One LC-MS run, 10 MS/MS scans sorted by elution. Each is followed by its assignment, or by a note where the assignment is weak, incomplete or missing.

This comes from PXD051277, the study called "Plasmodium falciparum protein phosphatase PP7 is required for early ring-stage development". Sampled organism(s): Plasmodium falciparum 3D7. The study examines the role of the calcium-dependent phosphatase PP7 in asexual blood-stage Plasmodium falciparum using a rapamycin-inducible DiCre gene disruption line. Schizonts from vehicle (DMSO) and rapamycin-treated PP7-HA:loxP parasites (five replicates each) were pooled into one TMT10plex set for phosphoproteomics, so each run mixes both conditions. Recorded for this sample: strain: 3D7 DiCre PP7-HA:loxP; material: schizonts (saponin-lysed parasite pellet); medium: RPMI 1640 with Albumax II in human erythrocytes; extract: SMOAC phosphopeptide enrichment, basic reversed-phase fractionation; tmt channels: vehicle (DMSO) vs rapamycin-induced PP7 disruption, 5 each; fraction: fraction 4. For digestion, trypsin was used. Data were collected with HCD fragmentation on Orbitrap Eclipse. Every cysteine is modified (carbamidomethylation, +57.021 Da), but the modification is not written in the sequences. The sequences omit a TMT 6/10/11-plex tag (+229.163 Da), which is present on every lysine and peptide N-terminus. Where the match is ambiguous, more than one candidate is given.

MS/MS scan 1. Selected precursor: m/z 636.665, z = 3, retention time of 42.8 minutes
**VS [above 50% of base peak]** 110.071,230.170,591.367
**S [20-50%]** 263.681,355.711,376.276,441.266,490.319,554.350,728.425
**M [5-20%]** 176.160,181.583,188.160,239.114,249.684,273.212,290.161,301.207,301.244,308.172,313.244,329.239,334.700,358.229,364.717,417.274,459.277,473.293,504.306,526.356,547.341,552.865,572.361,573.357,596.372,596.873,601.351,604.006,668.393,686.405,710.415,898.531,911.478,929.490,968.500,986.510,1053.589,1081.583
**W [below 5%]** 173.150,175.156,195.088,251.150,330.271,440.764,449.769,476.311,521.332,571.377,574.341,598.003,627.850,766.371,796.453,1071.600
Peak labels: imm. H 110.071; intact tag 230.170; int(HT) 239.114; int(IH) 251.150; a1 273.212; b1 301.207; int(GIH) 308.172; y4-H2O^2 355.711; b2 358.229; y4^2 364.717; y1 376.276; y6-H2O^2 440.764; b3-H3PO4 441.266; y6^2 449.769; y2-NH3 473.293; y2 490.319; b4-H3PO4 554.350; y3-H2O 573.357; y3-NH3 574.341; y3 591.367; b5-H3PO4 668.393; y4-H2O 710.415; y4 728.425; b5 766.371; b6-H3PO4 796.453; y6 898.531; b7-H3PO4 911.478; b8-H3PO4 968.500; b9-H3PO4 1081.583
Peptide: AGT(ph)LNQN(deam)GIHTNK at M+1
Match confidence: 90%
Bond coverage: 8 of 12
Protein: Protein CINCH (PF3D7_0407800, Q9U0K8)
Stretches of unproven order: T3-N5, Q6-N7, G8-I9

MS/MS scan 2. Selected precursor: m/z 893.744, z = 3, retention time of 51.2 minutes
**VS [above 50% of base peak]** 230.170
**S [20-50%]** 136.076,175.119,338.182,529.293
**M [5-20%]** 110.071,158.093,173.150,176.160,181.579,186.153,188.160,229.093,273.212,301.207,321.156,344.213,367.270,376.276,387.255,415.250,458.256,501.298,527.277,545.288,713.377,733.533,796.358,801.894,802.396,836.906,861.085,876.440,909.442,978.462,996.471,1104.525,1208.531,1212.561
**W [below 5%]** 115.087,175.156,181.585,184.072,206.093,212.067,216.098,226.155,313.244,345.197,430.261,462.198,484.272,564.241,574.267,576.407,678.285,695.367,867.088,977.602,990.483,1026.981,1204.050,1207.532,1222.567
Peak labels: imm. Y 136.076; y1-NH3 158.093; y1 175.119; int(TN) 216.098; int(NN) 229.093; intact tag 230.170; a1 273.212; b1 301.207; y2-NH3 321.156; y2 338.182; a2 387.255; b2 415.250; int(NPSY) 462.198; a3 501.298; b3 529.293; y4-NH3 564.241; y5-NH3 678.285; b5-H2O 695.367; b5 713.377; y6 796.358; b12^2 801.894; b12^2+i 802.396; b6 876.440; y7 909.442; y8-H3PO4 978.462; b7 990.483; b8 1104.525; y10-H3PO4 1207.532; y10-H3PO4+i 1208.531
Peptide: ANNPSYNNIRNDS(ph)ITNNEYR at M+1
Match confidence: 98%
Bond coverage: 12 of 19
Protein: Uncharacterized protein (PF3D7_1223500, A0A144A125)
Stretches of unproven order: P4-S5, I9-D12, T15-E18

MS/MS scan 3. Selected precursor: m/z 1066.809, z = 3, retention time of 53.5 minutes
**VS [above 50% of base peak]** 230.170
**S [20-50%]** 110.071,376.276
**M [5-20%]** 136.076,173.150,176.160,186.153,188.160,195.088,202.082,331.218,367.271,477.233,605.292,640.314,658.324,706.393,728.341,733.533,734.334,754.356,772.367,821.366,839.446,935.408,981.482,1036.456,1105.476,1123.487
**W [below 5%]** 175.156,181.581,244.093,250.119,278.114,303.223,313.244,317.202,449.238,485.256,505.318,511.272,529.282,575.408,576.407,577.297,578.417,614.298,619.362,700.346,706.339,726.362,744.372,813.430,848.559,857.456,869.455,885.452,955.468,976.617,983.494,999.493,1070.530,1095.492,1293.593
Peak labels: imm. H 110.071; imm. Y 136.076; intact tag 230.170; b1 317.202; y1 376.276; a2 449.238; b2 477.233; y2 505.318; a3 577.297; b3 605.292; y3 619.362; a4 706.339; y4 706.393; b4 734.334; b5 821.366; y5 869.455; b6 935.408; y6 983.494; b7 1036.456; y7 1070.530; a8 1095.492; b8-H2O 1105.476; b8 1123.487; b10 1293.593
Peptide: SCQESNTSIGAHGSDS(ph)SLSNYSNEK at M+1
Match confidence: 35%
Close rivals: SCQESNTSIGAHGS(ph)DSSLSNYSNEK at M+1, probability 30%; SCQESNTSIGAHGSDSS(ph)LSNYSNEK at M+1, probability 30%
Protein: Rab GTPase activator, putative (PF3D7_1467900, Q8IKF8)

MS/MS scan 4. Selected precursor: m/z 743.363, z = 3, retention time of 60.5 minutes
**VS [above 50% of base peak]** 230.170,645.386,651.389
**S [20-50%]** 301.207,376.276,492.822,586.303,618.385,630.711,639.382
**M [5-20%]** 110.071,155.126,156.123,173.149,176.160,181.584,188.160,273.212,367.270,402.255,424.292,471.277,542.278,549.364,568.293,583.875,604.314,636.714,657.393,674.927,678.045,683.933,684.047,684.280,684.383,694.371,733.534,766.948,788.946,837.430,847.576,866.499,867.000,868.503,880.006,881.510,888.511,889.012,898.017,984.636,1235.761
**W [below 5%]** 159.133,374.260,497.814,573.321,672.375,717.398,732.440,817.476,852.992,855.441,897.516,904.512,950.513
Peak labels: imm. H 110.071; intact tag 230.170; a1 273.212; b1 301.207; y2^2 367.270; a2 374.260; y1 376.276; b2 402.255; y3^2 424.292; b3-H3PO4 471.277; y4^2 492.822; y5^2 549.364; y6-H3PO4^2 583.875; b4-H3PO4 586.303; b4 684.280; y2 733.534; y3 847.576; y4 984.636
Peptide: ATS(ph)DLS(ph)S(ph)IHNKK
Match confidence: 95%
Bond coverage: 8 of 11
Protein: J domain-containing protein (PF3D7_1142100, Q8IHU4)
Stretches of unproven order: S3-D4, L5-S7

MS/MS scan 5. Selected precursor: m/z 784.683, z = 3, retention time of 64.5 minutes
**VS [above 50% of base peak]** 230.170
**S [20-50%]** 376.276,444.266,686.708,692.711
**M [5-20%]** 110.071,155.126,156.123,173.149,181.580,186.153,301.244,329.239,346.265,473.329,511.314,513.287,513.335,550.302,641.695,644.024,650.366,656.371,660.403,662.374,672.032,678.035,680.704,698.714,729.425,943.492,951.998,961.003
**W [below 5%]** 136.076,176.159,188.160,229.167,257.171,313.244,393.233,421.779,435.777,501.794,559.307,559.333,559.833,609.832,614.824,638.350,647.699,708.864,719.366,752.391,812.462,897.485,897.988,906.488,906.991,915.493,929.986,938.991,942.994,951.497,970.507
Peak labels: imm. H 110.071; intact tag 230.170; y2^2 257.171; a1 301.244; b1 329.239; y1 376.276; b4-H3PO4^2 435.777; b2 444.266; b3-H3PO4 513.287; y2 513.335; b6-H3PO4^2 559.307; y3 660.403; y4-H3PO4 729.425; b4-NH3 951.497
Peptide: VDS(ph)KCSET(ph)S(ph)FHK
Match confidence: 80%
Close rivals: VDS(ph)KCS(ph)ETS(ph)FHK, probability 15%
Protein: Uncharacterized protein (PF3D7_1122500, Q8IIE1)

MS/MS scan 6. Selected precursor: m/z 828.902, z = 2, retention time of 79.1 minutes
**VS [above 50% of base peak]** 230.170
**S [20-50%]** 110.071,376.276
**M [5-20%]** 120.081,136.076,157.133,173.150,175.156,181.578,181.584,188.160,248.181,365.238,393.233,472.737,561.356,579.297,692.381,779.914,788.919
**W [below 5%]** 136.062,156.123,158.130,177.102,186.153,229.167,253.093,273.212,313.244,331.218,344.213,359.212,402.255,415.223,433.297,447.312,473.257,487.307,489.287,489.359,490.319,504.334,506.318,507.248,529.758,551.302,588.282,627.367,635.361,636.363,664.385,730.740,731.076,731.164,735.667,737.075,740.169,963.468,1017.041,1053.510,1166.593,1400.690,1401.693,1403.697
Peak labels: imm. Y 136.076; intact tag 230.170; a1 365.238; y1 376.276; b1 393.233; y2 433.297; b2 506.318; b3 635.361; b3+i 636.363
Peptide: YLEES(ph)EYGK at M+1
Match confidence: 35%
Close rivals: YLEESEY(ph)GK at M+1, probability 15%

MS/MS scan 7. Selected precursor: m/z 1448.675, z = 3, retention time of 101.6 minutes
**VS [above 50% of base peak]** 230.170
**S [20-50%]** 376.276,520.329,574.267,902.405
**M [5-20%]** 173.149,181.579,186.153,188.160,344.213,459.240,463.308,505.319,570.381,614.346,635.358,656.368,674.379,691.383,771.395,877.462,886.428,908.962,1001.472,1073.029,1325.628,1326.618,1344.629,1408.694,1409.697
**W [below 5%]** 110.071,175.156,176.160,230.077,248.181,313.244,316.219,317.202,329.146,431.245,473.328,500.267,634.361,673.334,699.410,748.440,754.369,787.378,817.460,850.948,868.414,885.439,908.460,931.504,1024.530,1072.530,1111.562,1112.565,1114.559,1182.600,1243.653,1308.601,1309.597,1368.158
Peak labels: intact tag 230.170; a1 316.219; int(DVN) 329.146; b1 344.213; y1 376.276; a2 431.245; b2 459.240; y2 463.308; y3 520.329; b3 574.267; y4 635.358; b4 673.334; y5 748.440; b5 787.378; y6-H3PO4 817.460; b11^2 850.948; b6 902.405; b12^2 908.460; b12^2+i 908.962; y7-H3PO4 931.504; b7 1001.472; b15^2 1072.530; b15^2+i 1073.029; b8 1114.559
Peptide: NDDVNDVIKNDDVNDVINNDDEEGANNS(ph)LDGSK at M+1
Match confidence: 90%
Bond coverage: 16 of 32
Protein: DNA 5'-3' helicase (PF3D7_0934100, Q8I2H7)
Stretches of unproven order: K9-D11, V13-D15, V16-S28

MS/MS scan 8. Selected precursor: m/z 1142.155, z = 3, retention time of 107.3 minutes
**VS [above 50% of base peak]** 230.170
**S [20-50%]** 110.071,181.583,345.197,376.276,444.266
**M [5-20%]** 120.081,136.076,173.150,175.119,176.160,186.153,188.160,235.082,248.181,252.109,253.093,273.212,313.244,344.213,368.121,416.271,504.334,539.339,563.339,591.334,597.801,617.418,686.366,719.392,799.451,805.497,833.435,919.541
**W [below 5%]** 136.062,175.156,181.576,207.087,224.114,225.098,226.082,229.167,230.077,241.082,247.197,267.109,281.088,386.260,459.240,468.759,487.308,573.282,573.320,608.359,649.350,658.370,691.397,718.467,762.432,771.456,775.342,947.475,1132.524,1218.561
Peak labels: imm. H 110.071; imm. F 120.081; imm. Y 136.076; int(NH-CO) 224.114; int(ND) 230.077; intact tag 230.170; int(NH) 252.109; int(IS(ph)-CO) 253.093; int(IS(ph)) 281.088; b1 345.197; y1 376.276; a2 416.271; b2 444.266; y2-NH3 487.308; y2 504.334; a3 563.339; b3-H2O 573.320; b3 591.334; y3 617.418; a4 691.397; y4 718.467; b4 719.392; y5 805.497; b5 833.435; y6 919.541; b6 947.475; b9-H3PO4 1218.561
Peptide: DVFQNNS(ph)DSYIS(ph)S(ph)NDVNHNSTIQK
Match confidence: 20%
Close rivals: DVFQNNS(ph)DSY(ph)IS(ph)SNDVNHNSTIQK, probability 15%; DVFQNNS(ph)DSY(ph)ISS(ph)NDVNHNSTIQK, probability 15%; DVFQNNSDS(ph)YIS(ph)S(ph)NDVNHNSTIQK, probability 10%

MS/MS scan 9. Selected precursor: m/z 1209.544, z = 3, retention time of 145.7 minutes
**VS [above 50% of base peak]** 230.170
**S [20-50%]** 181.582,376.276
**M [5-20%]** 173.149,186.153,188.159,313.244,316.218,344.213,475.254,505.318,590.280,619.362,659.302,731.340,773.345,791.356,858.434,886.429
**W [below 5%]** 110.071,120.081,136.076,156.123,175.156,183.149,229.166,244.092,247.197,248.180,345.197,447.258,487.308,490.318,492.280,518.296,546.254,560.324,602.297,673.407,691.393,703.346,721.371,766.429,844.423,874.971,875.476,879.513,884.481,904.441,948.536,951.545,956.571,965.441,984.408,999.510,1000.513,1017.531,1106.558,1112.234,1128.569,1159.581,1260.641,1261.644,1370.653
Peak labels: imm. F 120.081; intact tag 230.170; a1 316.218; b1 344.213; y1 376.276; a2 447.258; b2 475.254; y2-H2O 487.308; y2 505.318; b3 590.280; y3 619.362; b4-H3PO4 659.302; y4 766.429; b5-H3PO4 773.345; y10-H3PO4^2 858.434; y5 879.513; b6-H3PO4 886.429; y6-H3PO4 948.536; b6 984.408; b7-H3PO4 999.510; b7-H3PO4+i 1000.513; b10-H3PO4 1370.653
Peptide: NMDS(ph)NLLQNEVDMKS(ph)NES(ph)LFNEK
Match confidence: 85%
Bond coverage: 9 of 22
Protein: Transcriptional coactivator ADA2 (PF3D7_1014600, Q8IJP9)
Stretches of unproven order: S4-L6, L7-S18

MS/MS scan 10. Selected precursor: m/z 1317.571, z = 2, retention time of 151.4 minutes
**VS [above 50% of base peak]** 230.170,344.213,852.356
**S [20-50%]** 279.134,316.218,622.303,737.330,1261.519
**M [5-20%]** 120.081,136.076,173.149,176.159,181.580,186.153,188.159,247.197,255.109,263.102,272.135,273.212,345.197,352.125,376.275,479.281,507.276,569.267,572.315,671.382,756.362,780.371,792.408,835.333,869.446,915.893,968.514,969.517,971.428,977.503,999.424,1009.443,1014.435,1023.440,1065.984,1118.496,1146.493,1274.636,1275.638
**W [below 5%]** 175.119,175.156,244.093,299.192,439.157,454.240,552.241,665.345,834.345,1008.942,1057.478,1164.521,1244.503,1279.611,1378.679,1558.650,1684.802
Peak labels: imm. F 120.081; imm. Y 136.076; intact tag 230.170; int(DQ) 244.093; int(DF) 263.102; int(DR) 272.135; y2 279.134; a1 316.218; b1 344.213; a2 479.281; b2 507.276; b3 622.303; b4 737.330; b5-H2O 834.345; b5-NH3 835.333; b5 852.356; a6 971.428; y8 977.503; b6 999.424; a7 1118.496; b7 1146.493; b8-NH3 1244.503; b8 1261.519; y11-H3PO4 1274.636; y11-H3PO4+i 1275.638; b11-H3PO4 1558.650
Peptide: NYDDDFFDLS(ph)DRDQSIVPY at M+1
Match confidence: 90%
Bond coverage: 10 of 18
Protein: Histone deacetylase (PF3D7_0925700, Q7K6A1)
Stretches of unproven order: L9-D11, R12-V17, P18-Y19